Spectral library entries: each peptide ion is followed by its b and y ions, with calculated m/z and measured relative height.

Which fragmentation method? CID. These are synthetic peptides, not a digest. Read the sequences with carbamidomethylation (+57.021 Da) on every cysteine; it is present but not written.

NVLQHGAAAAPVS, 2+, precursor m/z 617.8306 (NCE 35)
205.1183/1 y2,214.1186/1 b2
302.1711/62 y3,325.1745/1 b6++
327.2027/2 b3,373.2082/36 y4
396.2116/1 b8++,431.7301/1 b9++
455.2613/1 b4,467.2487/10 b10++
515.7751/51 b11++,560.8091/1 y12++
565.3093/63 b12++,586.3195/1 y7
592.3202/1 b5,643.3409/1 y8
649.3416/1 b6,720.3787/14 b7
780.3999/2 y9,791.4158/14 b8
862.4530/68 b9,908.4584/2 y10
933.4901/100 b10,1021.5425/6 y11
1030.5428/1 b11,1120.6110/1 y12
1129.6113/1 b12

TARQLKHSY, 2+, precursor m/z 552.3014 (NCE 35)
173.0921/1 b2,182.0812/4 y1
229.1295/1 b4++,269.1132/8 y2
324.1792/1 y5++,329.1932/4 b3
349.7190/1 b6++,388.2085/32 y6++
406.1721/42 y3,418.2485/18 b7++
457.2518/5 b4,461.7645/86 b8++
466.2591/3 y7++,534.2671/47 y4
570.3358/10 b5,647.3511/1 y5
698.4308/100 b6,775.4097/3 y6
835.4897/8 b7,922.5217/3 b8
931.5108/1 y7,1002.5479/1 y8

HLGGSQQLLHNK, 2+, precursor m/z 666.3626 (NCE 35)
251.1503/35 b2,261.1557/10 y2
308.1717/2 b3,365.1932/2 b4
398.2146/18 y3,411.2169/2 b8++
452.2252/2 b5,484.2696/8 y8++
511.2987/10 y4,512.7803/1 y9++
536.2883/19 b10++,541.2911/10 y10++
580.2838/15 b6,593.3098/62 b11++
597.8331/43 y11++,624.3828/21 y5
708.3423/8 b7,752.4413/9 y6
821.4265/14 b8,880.4999/4 y7
934.5105/38 b9,967.5320/6 y8
1024.5535/10 y9,1071.5695/14 b10
1081.5748/100 y10,1185.6123/5 b11
1194.6589/10 y11

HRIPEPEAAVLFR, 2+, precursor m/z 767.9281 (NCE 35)
294.1673/30 b2,322.1874/2 y2
403.2320/3 y7++,407.2514/15 b3
430.2247/2 b7++,435.2714/4 y3
451.7584/2 y8++,465.7432/9 b8++
501.2618/28 b9++,504.3041/2 b4
516.2797/1 y9++,534.3398/4 y4
550.7960/24 b10++,605.3770/12 y5
607.3380/15 b11++,621.3481/4 y11++
633.3467/62 b5,676.4141/41 y6
680.8723/8 b12++,699.3986/17 y12++
730.3995/5 b6,805.4567/3 y7
859.4421/28 b7,902.5094/86 y8
930.4792/4 b8,1001.5163/7 b9
1031.5520/3 y9,1100.5847/14 b10
1128.6047/100 y10,1213.6688/10 b11
1241.6888/57 y11,1360.7372/17 b12
1397.7899/1 y12

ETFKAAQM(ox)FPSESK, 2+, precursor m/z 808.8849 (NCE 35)
231.0975/1 b2,234.1448/8 y2
363.1874/4 y3,378.1660/3 b3
388.7005/1 b7++,421.1917/1 y7++
450.2195/8 y4,462.2182/2 b8++
485.2209/1 y8++,506.2609/8 b4
520.7395/2 y9++,535.7524/2 b9++
547.2722/81 y5,556.2581/1 y10++
577.2980/16 b5,584.2788/1 b10++
620.3055/24 y11++,648.3351/15 b6
692.3161/2 b12++,693.8397/40 y12++
694.3406/64 y6,735.8321/7 b13++
744.3636/36 y13++,841.3760/35 y7
923.4291/10 b8,969.4346/24 y8
1040.4717/71 y9,1070.4976/29 b9
1111.5088/100 y10,1167.5503/2 b10
1239.6038/10 y11,1254.5823/5 b11
1383.6249/31 b12,1386.6722/3 y12
1470.6570/7 b13,1487.7198/1 y13

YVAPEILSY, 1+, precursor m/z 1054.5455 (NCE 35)
334.1761/1 b3,382.1973/1 y3
431.2289/1 b4,495.2813/3 y4
560.2715/11 b5,624.3239/1 y5
673.3555/37 b6,721.3767/100 y6
786.4396/75 b7,792.4138/47 y7
873.4716/31 b8,891.4822/1 y8

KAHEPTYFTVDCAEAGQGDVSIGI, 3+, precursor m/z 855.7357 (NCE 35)
282.1505/2 b5++,302.2074/2 y3
332.6743/1 b6++,337.1983/1 b3
389.2395/3 y4,414.2060/3 b7++
466.2408/2 b4,487.7402/6 b8++
488.3079/4 y5,538.2640/8 b9++
563.2936/1 b5,587.7982/10 b10++
603.3348/1 y6,645.3117/4 b11++
660.3563/4 y7,664.3413/2 b6
725.3270/17 b12++,760.8456/9 b13++
788.4149/7 y8,825.3669/24 b14++
827.4046/29 b7,845.4363/9 y9
860.8854/5 b15++,889.3961/4 b16++
916.4734/6 y10,953.4254/16 b17++
974.4730/4 b8,1039.4496/17 b19++
1045.5160/7 y11,1075.5208/4 b9
1088.9839/50 b20++,1116.5531/2 y12
1132.4999/56 b21++,1174.5891/3 b10
1189.0419/100 b22++,1217.5526/50 b23++
1276.5837/2 y13,1289.6161/1 b11
1391.6107/6 y14,1449.6467/1 b12
1490.6792/1 y15,1520.6838/1 b13
1591.7268/2 y16,1649.7264/1 b14
1720.7635/1 b15,1738.7953/1 y17

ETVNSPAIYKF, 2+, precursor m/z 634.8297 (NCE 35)
231.0975/3 b2,294.1812/68 y2
321.1865/1 y5++,330.1660/2 b3
413.2289/1 y7++,444.2089/3 b4
457.2445/100 y3,470.2504/4 y8++
519.7845/7 y9++,531.2409/4 b5
552.2902/4 b10++,570.3084/19 y10++
570.3286/19 y4,641.3657/2 y5
699.3308/2 b7,738.4185/56 y6
812.4149/17 b8,825.4505/33 y7
939.4935/37 y8,975.4782/26 b9
1038.5619/12 y9,1103.5731/3 b10
1139.6095/1 y10

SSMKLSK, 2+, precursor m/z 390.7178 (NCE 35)
147.1128/49 y1,175.0713/33 b2
234.1448/21 y2,238.1656/1 y4++
274.1490/1 b5++,303.6858/35 y5++
306.1118/3 b3,347.2018/78 y6++
347.2289/78 y3,434.2068/7 b4
475.3239/39 y4,547.2908/21 b5
606.3643/100 y5,634.3229/30 b6
693.3964/8 y6

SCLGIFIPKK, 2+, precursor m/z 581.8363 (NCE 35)
248.0699/29 b2,275.2078/4 y2
361.1540/11 b3,372.2605/89 y3
373.2522/15 y6++,418.1755/16 b4
458.3049/6 y8++,485.3446/27 y4
531.2595/18 b5,538.3203/7 y9++
632.4130/70 y5,678.3279/19 b6
745.4971/19 y6,791.4120/34 b7
802.5186/100 y7,888.4648/2 b8
915.6026/66 y8,1016.5598/3 b9
1075.6333/1 y9

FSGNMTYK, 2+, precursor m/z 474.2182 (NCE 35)
147.1128/1 y1,235.1077/30 b2
271.6358/1 y4++,292.1292/1 b3
310.1761/6 y2,328.6573/1 y5++
357.1680/1 y6++,400.6840/2 y7++
406.1721/2 b4,411.2238/9 y3
537.2126/2 b5,542.2643/6 y4
638.2603/2 b6,656.3073/5 y5
713.3287/100 y6,800.3607/42 y7
801.3236/19 b7

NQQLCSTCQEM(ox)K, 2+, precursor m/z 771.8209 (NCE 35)
243.1088/12 b2,294.1482/8 y2
371.1674/27 b3,423.1908/7 y3
450.1835/2 y7++,484.2514/31 b4
530.1989/2 y8++,551.2494/11 y4
586.7408/2 y9++,644.2820/14 b5
650.7701/15 y10++,711.2800/28 y5
714.7994/11 y11++,731.3141/11 b6
812.3277/23 y6,832.3618/4 b7
899.3597/56 y7,992.3925/4 b8
1059.3904/100 y8,1120.4510/8 b9
1172.4745/51 y9,1249.4937/6 b10
1300.5331/35 y10,1396.5291/8 b11

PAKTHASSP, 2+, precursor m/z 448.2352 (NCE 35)
169.0972/38 b2,203.1026/2 y2
249.6190/11 y5++,268.1530/2 b5++
290.1347/85 y3,300.1428/24 y6++
303.6715/37 b6++,347.1876/41 b7++
361.1718/10 y4,364.1903/29 y7++
390.7036/38 b8++,398.2398/5 b4
399.7089/100 y8++,535.2987/10 b5
599.2784/7 y6,606.3358/47 b6
693.3679/16 b7,727.3734/55 y7
780.3999/12 b8,798.4105/96 y8

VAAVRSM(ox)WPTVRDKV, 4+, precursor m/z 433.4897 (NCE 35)
123.5942/1 y2++,171.1128/4 b2
173.1079/1 y4+++,181.1077/1 y3++
206.1308/1 y5+++,242.1499/1 b3
246.1812/1 y2,249.1634/1 b5++
259.1583/1 y4++,272.1642/1 y7+++
292.6794/1 b6++,308.6925/1 y5++
334.1907/1 y8+++,341.2183/1 b4
359.2163/1 y6++,361.2082/1 y3
366.1971/1 b7++,407.7427/1 y7++
412.2131/1 y10+++,457.5836/1 b12+++
459.2367/1 b8++,464.2469/1 y11+++
495.9259/1 b13+++,497.2697/5 y12+++
497.3195/5 b5,500.7823/1 y8++
517.3093/1 y4,520.9487/100 y13+++
538.6242/2 b14+++,544.6277/50 y14+++
558.2869/1 b10++,574.3000/1 y9++
584.3515/1 b6,616.3777/1 y5
617.8161/1 y10++,695.8666/1 y11++
717.4254/1 y6,731.3868/1 b7
743.3852/1 b13++,745.4008/1 y12++
780.9194/1 y13++,814.4781/1 y7
816.4379/1 y14++,917.4662/1 b8
1000.5574/1 y8